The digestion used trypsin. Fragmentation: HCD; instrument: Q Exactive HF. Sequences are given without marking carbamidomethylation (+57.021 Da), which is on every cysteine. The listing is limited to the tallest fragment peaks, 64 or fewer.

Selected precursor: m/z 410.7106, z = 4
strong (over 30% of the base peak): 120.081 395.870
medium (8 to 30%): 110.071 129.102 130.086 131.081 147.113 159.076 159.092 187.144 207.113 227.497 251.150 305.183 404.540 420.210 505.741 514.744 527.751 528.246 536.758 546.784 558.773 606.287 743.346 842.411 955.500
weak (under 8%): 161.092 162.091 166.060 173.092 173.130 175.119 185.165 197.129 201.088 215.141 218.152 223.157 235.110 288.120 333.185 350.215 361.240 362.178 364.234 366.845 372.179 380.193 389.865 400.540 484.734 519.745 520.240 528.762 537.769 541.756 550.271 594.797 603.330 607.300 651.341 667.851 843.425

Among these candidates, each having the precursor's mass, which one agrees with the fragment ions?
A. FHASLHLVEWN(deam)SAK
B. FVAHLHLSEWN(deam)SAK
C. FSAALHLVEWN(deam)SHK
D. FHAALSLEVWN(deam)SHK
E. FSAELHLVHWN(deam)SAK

E; FSAELHLVHWN(deam)SAK. b and y ions matched to peaks: 5 for A, 7 for B, 3 for C, 1 for D and 13 for E.

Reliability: near certain
Peak identities: Imm-H = 110.07 | Imm-F = 120.08 | y1-H2O = 129.10 | y1-NH3 = 130.09 | int(SA-CO) = 131.08 | y1 = 147.11 | int(SA) = 159.08 | Imm-W = 159.09 | int(AE-CO) = 173.09 | int(AE) = 201.09 | a2 = 207.11 | y2 = 218.15 | int(LH-CO) = 223.16 | b2 = 235.11 | int(LH) = 251.15 | int(SAE) = 288.12 | y3 = 305.18 | int(LHL) = 364.23 | y6++ = 372.18 | int(ELH) = 380.19 | y4 = 420.21 | y9-H2O++ = 537.77 | y9++ = 546.78 | y10++ = 603.33 | y5 = 606.29 | y11++ = 667.85 | y6 = 743.35 | y7 = 842.41 | y8 = 955.50